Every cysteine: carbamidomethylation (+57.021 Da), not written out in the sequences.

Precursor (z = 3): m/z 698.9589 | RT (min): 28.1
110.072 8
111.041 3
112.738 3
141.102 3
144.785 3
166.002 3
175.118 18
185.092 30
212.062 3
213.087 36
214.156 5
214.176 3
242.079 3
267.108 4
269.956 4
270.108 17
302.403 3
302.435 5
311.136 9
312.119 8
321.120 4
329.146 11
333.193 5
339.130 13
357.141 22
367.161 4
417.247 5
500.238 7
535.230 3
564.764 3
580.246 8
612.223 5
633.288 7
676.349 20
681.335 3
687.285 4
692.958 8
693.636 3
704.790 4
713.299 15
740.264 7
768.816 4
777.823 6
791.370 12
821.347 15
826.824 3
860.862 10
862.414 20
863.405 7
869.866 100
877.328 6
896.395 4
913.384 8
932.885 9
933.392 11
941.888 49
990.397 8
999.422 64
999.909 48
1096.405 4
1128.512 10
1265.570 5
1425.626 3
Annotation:
* 175.118 = y1
* 417.247 = y3
* 676.349 = y5
* 791.370 = y6
* 862.414 = y7
* 500.238 = y8^2
* 1128.512 = y9
* 564.764 = y9^2
* 1265.570 = y10
* 633.288 = y10^2
* 1425.626 = y11
* 713.299 = y11^2
* 777.823 = y12^2
* 821.347 = y13^2
* 869.866 = y14^2
* 913.384 = y15^2
* 941.888 = y16^2
* 999.422 = y17^2
* 213.087 = b2
* 270.108 = b3
* 357.141 = b4
* 1096.405 = b10
* 704.790 = y11-NH3^2
* 768.816 = y12-H2O^2
* 860.862 = y14-H2O^2
* 932.885 = y16-H2O^2
* 933.392 = y16-NH3^2
* 990.397 = y17-H2O^2
* 339.130 = b4-H2O
* 185.092 = a2
* 329.146 = a4
* 692.958 = precursor-H2O^3
* 267.108 = int HE
* 740.264 = int PSECHE
* 110.072 = immonium H
Match: PDGSPSECHEHADCVLER
Posterior probability: 0.99
Runners-up: n/a
PTMs: only the fixed ones | Calculated monoisotopic mass: 2093.8531 Da | Error: +0.8 ppm | Intensity explained: 78% | Backbone bonds with an ion: 15 of 17 | Protein match: Cartilage oligomeric matrix protein (COMP, P49747) | Location: 230-247 | Protein's organism: Homo sapiens | Neutral mass: 2093.855 Da | Residues the ladder does not order: C14-V15, L16-E17

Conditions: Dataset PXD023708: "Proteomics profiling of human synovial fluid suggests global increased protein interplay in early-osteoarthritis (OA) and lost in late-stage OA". The sample was prepared from Homo sapiens. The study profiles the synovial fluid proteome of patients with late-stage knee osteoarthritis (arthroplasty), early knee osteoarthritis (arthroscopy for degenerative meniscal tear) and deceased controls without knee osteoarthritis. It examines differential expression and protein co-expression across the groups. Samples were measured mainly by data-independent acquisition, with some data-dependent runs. Conditions of this sample: material: synovial fluid; clinical group: knee osteoarthritis. Proteolysis: trypsin. Note that the data were acquired on Q Exactive HF-X with HCD fragmentation.